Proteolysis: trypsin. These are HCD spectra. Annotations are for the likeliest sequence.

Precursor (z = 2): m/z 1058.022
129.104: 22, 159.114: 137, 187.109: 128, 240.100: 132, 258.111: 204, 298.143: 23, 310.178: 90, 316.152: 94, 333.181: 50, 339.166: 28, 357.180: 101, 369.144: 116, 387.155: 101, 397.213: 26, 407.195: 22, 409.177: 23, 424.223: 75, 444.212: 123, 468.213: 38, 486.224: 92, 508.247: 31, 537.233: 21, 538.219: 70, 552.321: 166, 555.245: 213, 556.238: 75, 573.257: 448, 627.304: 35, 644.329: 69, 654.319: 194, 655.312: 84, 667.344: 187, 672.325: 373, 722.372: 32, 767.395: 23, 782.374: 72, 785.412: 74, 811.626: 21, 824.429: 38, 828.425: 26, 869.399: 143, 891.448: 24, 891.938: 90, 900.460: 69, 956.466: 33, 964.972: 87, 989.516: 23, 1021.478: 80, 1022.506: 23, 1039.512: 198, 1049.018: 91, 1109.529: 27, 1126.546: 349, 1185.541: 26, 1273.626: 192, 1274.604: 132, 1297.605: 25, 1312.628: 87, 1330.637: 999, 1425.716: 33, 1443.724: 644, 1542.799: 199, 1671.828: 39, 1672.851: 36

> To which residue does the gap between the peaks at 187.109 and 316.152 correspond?
The distance between the peaks is 129.043, which fits the residue mass of glutamate (E), 129.043.

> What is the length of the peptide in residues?
A total of 19 residues.

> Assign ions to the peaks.
310.18 y2 +YK
424.22 y3 +N
552.32 y4 +K
667.34 y5 +D
782.37 y6 +D
869.40 y7 +S
1039.51 y9 +GL
1126.55 y10 +S
1273.63 y11 +F
1330.64 y12 +G
1443.72 y13 +I
722.37 y13++
1542.80 y14 +V
1671.83 y15 +Q[Deamidated]
900.46 y16++ +Q
964.97 y17++ +E
187.11 b2 +SV
316.15 b3 +E
444.21 b4 +Q
573.26 b5 +Q[Deamidated]
672.33 b6 +V
785.41 b7 +I
129.10 y1-H2O
407.20 y3-NH3
1109.53 y10-NH3
1312.63 y12-H2O
1425.72 y13-H2O
891.45 y16-H2O++
891.94 y16-NH3++
956.47 y17-NH3++
298.14 b3-H2O
555.25 b5-H2O
654.32 b6-H2O
767.40 b7-H2O
824.43 b8-H2O
159.11 a2
644.33 a6
1049.02 precursor-H2O++
240.10 int EQ-H2O
258.11 int EQ
357.18 int VEQ
369.14 int EQQ[Deamidated]-H2O
387.16 int EQQ[Deamidated]
486.22 int VEQQ[Deamidated]

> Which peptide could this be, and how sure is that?
SVEQQ[Deamidated]VIGFSGLSDDKNYK - 99%

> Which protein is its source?
BAG family molecular chaperone regulator 5 (BAG5, Q9UL15), residues 22 to 40.

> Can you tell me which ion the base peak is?
The peak at m/z 1330.637 belongs to y12, i.e. the last 12 residues (GFSGLSDDKNYK), charge 1+.

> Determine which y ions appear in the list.
y2, y3, y4, y5, y6, y7, y9, y10, y11, y12, y13, y14, y15, y16 and y17.